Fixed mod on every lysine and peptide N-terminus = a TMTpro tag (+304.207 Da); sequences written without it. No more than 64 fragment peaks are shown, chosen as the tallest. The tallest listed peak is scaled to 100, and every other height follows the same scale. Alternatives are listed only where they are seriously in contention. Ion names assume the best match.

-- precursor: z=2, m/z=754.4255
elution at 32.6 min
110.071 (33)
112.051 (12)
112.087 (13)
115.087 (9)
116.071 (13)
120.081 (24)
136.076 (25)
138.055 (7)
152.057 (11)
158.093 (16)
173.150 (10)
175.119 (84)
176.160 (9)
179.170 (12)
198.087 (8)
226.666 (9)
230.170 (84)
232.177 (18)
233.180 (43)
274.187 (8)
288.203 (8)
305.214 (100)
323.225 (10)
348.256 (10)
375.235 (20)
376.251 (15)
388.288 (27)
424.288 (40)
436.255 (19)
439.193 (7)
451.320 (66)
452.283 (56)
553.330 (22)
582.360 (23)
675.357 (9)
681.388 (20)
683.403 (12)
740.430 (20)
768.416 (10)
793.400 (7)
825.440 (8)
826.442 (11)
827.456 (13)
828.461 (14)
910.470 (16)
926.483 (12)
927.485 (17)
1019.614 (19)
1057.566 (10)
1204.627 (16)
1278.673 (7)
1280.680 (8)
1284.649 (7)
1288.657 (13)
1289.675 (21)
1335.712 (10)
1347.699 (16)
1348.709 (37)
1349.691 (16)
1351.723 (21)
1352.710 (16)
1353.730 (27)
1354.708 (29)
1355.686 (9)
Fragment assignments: 120.081 -> imm F | 305.214 -> cleaved tag | 424.288 -> a1 | 451.320 -> y1 | 452.283 -> b1 | 553.330 -> b2 | 582.360 -> y2 | 681.388 -> b3 | 683.403 -> y3 | 740.430 -> y4 | 768.416 -> b4 | 825.440 -> b5 | 827.456 -> y5 | 828.461 -> y5 M+1 | 926.483 -> b6
Ranking:
1. FTQSGTMK, probability 0.99
Molecular formula: C54[13C]14H112N12[15N]4O19S
Theoretical neutral mass: 1506.8361 Da
Error: +0.2 ppm
Intensity explained: 33%
Bonds covered: 7 of 7
Measured neutral mass: 1506.836 Da
Residues the ladder does not order: none

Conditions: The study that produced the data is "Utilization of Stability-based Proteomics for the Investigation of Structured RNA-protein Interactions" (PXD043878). The biological material was derived from Homo sapiens. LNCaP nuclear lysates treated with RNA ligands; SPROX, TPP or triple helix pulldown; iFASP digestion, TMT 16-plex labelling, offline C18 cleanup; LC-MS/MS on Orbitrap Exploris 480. Recorded for this sample: strain: LNCaP; material: nuclear lysate. Enzyme used for proteolysis: trypsin. Fragment spectra were generated by HCD and measured on Orbitrap Exploris 480.